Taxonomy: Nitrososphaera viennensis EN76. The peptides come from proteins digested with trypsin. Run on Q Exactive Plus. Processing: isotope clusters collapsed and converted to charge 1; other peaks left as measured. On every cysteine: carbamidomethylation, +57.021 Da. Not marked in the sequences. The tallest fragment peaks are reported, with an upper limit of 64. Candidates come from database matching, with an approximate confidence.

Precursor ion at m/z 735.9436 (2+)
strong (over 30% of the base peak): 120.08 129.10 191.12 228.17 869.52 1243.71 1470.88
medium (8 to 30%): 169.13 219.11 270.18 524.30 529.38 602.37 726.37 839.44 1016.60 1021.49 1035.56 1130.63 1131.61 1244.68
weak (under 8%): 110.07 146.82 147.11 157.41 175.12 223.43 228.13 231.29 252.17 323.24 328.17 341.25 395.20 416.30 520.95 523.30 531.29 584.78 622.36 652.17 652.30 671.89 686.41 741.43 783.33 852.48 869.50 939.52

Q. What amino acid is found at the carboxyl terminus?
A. K = lysine.

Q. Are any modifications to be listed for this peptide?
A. No, nothing to report.

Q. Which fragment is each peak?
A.
120.08  imm(F)
129.10  y1-H2O
147.11  y1
228.13  int. LN
228.17  b2
323.24  b3-H2O
341.25  b3
416.30  y3
529.38  y4
602.37  b5
622.36  y10(2+)
686.41  y11(2+)
852.48  y7-NH3
869.52  y7
1016.60  y8
1130.63  y9
1243.71  y10
1470.88  parent

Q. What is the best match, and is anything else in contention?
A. VKLNFPQDIIRK - 0.99

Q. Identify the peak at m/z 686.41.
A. The signal at m/z 686.41 is annotated y11(2+): the last 11 residues (KLNFPQDIIRK), charge 2+.

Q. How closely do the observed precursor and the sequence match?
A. We calculate m/z 735.9432, so the error is +0.6 ppm.

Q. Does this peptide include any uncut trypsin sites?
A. 2 in total, after K2 and R11.